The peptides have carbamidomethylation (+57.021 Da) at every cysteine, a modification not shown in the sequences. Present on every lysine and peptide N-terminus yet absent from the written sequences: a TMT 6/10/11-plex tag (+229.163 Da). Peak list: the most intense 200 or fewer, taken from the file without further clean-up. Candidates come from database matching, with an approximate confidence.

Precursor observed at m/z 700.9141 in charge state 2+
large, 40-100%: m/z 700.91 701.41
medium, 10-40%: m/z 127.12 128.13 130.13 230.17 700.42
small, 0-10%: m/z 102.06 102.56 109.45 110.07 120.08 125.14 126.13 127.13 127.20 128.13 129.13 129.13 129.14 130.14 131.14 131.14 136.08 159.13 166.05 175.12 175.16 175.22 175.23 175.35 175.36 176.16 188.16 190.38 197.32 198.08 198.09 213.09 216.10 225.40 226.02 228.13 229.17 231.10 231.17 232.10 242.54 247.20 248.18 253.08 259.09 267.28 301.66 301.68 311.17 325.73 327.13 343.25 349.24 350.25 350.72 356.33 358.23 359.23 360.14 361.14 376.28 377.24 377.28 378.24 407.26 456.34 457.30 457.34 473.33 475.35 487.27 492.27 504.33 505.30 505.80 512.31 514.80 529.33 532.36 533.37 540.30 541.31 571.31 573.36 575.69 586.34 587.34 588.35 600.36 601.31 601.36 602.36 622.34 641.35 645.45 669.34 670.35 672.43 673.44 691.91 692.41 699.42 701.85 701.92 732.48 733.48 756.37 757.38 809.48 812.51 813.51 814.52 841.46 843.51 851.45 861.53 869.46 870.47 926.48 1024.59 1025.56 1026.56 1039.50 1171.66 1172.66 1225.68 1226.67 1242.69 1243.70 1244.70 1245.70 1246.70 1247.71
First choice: FYESLGVK
Certainty: confident
Competing matches: none found
Mass error: +1.4 ppm
Explained intensity: 76%
Observed mass: 1399.814 Da
Fragment annotation: 102.06 (Imm-E), 120.08 (Imm-F), 126.13 (tag reporter), 127.12 (tag reporter), 127.13 (tag reporter), 128.13 (tag reporter), 128.13 (tag reporter), 129.13 (tag reporter), 129.13 (tag reporter), 129.14 (tag reporter), 130.13 (tag reporter), 130.14 (tag reporter), 131.14 (tag reporter), 131.14 (tag reporter), 136.08 (Imm-Y), 230.17 (whole tag), 231.17 (whole tag M+1), 349.24 (a1), 350.25 (a1 M+1), 358.23 (y5-17(2+)), 376.28 (y1), 377.24 (b1), 377.28 (y1 M+1), 378.24 (b1 M+1), 475.35 (y2), 512.31 (a2), 532.36 (y3), 533.37 (y3 M+1), 540.30 (b2), 541.31 (b2 M+1), 641.35 (a3), 645.45 (y4), 669.34 (b3), 670.35 (b3 M+1), 691.91 (precursor-18(2+)), 692.41 (precursor-18(2+) M+1), 700.91 (precursor(2+)), 701.41 (precursor(2+) M+1), 701.92 (precursor(2+) M+2), 732.48 (y5), 733.48 (y5 M+1), 756.37 (b4), 757.38 (b4 M+1), 841.46 (a5), 843.51 (y6-18), 851.45 (b5-18), 861.53 (y6), 869.46 (b5), 926.48 (b6), 1024.59 (y7)

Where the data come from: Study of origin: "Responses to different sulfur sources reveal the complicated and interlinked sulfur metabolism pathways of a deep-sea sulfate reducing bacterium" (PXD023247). Taxonomy: Oceanidesulfovibrio marinus. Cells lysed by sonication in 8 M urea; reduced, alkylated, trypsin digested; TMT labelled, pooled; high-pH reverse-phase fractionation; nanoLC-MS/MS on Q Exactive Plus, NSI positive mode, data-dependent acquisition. Sample details: run type: fraction series; strain: CS1; material: cells. Protease used: trypsin. Fragmentation by HCD; spectra measured on Q Exactive Plus.